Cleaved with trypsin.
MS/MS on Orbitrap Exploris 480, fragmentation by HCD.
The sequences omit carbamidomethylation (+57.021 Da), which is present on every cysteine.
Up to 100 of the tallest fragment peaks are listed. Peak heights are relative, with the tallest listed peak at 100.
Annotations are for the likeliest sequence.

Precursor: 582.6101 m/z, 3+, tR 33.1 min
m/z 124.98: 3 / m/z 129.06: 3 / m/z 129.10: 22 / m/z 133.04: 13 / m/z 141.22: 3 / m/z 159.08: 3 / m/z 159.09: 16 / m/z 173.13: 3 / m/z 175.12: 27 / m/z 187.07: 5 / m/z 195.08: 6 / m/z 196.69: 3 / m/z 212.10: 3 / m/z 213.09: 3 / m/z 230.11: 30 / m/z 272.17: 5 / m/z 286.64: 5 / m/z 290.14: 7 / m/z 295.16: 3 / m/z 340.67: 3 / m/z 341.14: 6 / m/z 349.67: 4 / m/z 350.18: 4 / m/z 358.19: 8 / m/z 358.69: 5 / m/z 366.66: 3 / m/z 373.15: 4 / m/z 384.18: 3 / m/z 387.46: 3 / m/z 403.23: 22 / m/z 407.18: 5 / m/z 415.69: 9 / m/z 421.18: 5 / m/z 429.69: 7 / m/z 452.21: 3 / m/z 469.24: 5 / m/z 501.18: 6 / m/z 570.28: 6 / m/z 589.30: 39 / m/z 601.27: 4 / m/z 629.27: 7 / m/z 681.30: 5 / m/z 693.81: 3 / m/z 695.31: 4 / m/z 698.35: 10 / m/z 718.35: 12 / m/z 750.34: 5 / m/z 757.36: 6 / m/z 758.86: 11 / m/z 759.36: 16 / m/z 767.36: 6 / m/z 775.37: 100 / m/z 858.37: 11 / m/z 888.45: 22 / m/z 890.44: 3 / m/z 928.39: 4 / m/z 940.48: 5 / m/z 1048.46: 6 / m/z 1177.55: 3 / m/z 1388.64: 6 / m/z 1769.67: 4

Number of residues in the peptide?
It has 14 residues.

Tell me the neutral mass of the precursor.
1744.808 Da, calculated as (m/z − 1.00728) × 3.

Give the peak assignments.
- immonium C(cam), 133.04
- int. GE-CO, 159.08
- immonium W, 159.09
- y1, 175.12
- int. GE, 187.07
- b2-H2O, 212.10
- b2-NH3, 213.09
- b2, 230.11
- y4-NH3^2, 286.64
- y2, 290.14
- y4^2, 295.16
- b6-H2O^2, 340.67
- int. PDQ, 341.14
- b6^2, 349.67
- int. GEW, 373.15
- y3, 403.23
- b7-NH3^2, 421.18
- b7^2, 429.69
- int. QKPD, 469.24
- int. PDQC, 501.18
- b5, 570.28
- y4, 589.30
- y5, 718.35
- y12-NH3^2, 750.34
- y6-H2O, 757.36
- y12^2, 758.86
- y12^2+i, 759.36
- y6, 775.37
- b7, 858.37
- y7, 888.45

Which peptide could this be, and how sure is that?
TQKPDQCLGEWIDR
Posterior probability: 0.90

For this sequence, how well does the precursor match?
Against the calculated m/z of 582.6140, the error is -6.8 ppm.

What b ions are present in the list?
b2, b5, b6 and b7.

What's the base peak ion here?
m/z 775.37: y6, the last 6 residues (GEWIDR), charge 1+.